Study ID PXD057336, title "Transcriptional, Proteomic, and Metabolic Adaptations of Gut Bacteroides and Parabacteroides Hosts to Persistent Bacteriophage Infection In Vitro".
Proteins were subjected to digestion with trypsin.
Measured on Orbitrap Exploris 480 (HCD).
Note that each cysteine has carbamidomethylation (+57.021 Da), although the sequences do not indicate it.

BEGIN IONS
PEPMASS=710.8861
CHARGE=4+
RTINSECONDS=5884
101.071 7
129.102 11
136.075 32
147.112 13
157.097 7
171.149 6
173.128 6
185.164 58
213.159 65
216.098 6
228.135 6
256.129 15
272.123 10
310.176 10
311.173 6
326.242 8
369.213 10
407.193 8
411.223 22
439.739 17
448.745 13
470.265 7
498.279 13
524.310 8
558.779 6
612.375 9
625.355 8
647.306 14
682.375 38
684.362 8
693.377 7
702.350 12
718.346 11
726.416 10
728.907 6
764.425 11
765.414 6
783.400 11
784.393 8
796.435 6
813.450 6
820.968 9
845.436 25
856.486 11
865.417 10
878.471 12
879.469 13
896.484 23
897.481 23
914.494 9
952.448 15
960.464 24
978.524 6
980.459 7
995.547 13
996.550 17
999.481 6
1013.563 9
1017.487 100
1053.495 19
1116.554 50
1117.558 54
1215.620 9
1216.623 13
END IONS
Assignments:
a1	101.07
y1-18	129.10
y1	147.11
y15^2+	728.91
y16^2+	764.43
y17^2+	820.97
y18^2+	856.49
Interpretation: QCSLGITAGQLAIAAGTIANSGVNPVTKK
Certainty: 0.60
Further peaks fit a co-eluting peptide: IVISQANSTVVGDYGTITYK (3+), giving b2 213.16, y2 310.18, b3 326.24, y3 411.22, y5 625.36, y6 682.38, b7 726.42, b8 813.45, y7 845.44, b9 914.49, y8 960.46, b10 1013.56, y9 1017.49, y10 1116.55, y11 1215.62